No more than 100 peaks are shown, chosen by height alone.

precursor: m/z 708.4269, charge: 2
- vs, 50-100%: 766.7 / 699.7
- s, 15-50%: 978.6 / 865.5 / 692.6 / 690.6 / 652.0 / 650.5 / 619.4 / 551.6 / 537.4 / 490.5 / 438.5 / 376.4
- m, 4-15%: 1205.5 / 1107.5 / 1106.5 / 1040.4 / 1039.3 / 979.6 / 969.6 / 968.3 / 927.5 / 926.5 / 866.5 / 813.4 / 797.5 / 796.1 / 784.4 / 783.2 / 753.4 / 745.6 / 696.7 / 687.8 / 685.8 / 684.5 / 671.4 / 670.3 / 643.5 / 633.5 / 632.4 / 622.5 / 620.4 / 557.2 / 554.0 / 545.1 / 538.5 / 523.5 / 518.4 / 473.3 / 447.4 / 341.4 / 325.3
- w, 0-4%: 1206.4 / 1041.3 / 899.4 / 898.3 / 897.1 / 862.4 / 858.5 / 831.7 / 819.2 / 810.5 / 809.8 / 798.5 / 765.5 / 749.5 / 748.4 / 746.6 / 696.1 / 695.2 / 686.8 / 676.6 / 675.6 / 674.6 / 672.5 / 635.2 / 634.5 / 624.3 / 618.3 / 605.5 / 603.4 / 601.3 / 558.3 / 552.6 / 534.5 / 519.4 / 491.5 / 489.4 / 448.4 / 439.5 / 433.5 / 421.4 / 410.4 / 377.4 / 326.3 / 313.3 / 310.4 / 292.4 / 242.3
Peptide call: IPVQLVFENK(tmt)
Probability correct: 99%
Chemical formula: C64[13C]4H111N14[15N]O17; Precursor error: +0.4 ppm; Explained intensity: 59%; Bond coverage: 8 of 9; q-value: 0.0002
Assignments: b3 at 310.4; y1 at 376.4; y1 13C at 377.4; b4-17 at 421.4; b4 at 438.5; b4 13C at 439.5; y2-17 at 473.3; y2 at 490.5; y2 13C at 491.5; b5 at 551.6; b5 13C at 552.6; y3 at 619.4; y3 13C at 620.4; b6-18 at 632.4; b6 at 650.5; y9^2 at 652.0; parent-18^2 at 699.7; y4-17 at 749.5; y4 at 766.7; b7 at 797.5; b7 13C at 798.5; y5 at 865.5; y5 13C at 866.5; b8 at 926.5; b8 13C at 927.5; y6 at 978.6; y6 13C at 979.6; b9 at 1040.4; b9 13C at 1041.3; y7 at 1106.5; y7 13C at 1107.5

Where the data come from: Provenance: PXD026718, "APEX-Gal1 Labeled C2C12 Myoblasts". Derived from Mus musculus. Sample conditions: strain: C2C12; material: myoblast cells; treatment: APEX-galectin-1 proximity labeling; extract: streptavidin enrichment of biotinylated proteins. Protein digestion was performed with trypsin. How were the spectra acquired? On Orbitrap Fusion, using CID. Expect fragment mass errors of up to 0.5 m/z.